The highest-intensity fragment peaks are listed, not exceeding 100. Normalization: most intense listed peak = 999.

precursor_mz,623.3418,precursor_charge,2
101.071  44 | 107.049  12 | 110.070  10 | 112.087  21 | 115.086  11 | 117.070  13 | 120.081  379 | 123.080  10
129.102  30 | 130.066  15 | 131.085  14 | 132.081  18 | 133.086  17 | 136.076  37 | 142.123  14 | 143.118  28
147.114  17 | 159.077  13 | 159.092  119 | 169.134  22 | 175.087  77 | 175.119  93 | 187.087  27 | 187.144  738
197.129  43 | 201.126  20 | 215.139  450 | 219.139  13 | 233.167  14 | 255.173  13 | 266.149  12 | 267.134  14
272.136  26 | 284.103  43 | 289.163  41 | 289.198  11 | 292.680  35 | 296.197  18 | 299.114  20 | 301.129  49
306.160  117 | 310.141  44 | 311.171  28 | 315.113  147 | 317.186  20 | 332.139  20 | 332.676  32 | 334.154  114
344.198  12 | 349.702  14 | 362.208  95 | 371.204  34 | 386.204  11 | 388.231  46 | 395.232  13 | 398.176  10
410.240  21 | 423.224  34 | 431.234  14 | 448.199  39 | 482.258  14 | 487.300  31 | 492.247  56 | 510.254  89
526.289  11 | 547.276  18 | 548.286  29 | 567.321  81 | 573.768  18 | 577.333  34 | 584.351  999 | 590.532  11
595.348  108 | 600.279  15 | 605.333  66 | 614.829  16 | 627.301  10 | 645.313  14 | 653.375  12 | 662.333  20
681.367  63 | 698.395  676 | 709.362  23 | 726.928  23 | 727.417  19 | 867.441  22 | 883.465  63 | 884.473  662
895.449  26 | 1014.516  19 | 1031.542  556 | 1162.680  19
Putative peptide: TLFWNPVVNR
How sure: very strong
Other candidates: n/a
PTMs: none
Elemental formula: C59H88N16O14
Measured neutral mass: 1244.669 Da
Order not shown by the fragments: T1-L2
Explained peaks: y5 (584.351); a2 (187.144); y6 (698.395); y7 (884.473); y8 (1031.542); b2 (215.139); F immonium (120.081); W immonium (159.092); internal FW-CO (306.160); internal FW (334.154); b3 (362.208); y1 (175.119); y5-NH3 (567.321); y6-NH3 (681.367); internal WN (301.129); y3 (388.231); b2-H2O (197.129); y2 (289.163); internal FWN (448.199); y5^2 (292.680); y3-NH3 (371.204); y4 (487.300); b4 (548.286); internal NPV (311.171); y2-NH3 (272.136); y7-NH3 (867.441); R-NH3 immonium (112.087); internal NPVV (410.240); b5 (662.333); y8-NH3 (1014.516); internal PVV (296.197); precursor-NH3^2 (614.829); y6^2 (349.702); b3-H2O (344.198)

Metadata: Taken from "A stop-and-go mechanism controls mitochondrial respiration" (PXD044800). The biological source of the sample is Saccharomyces cerevisiae. Sample conditions: material: mitochondria. Proteins were cut into peptides with trypsin. Instrument = Orbitrap Exploris 480.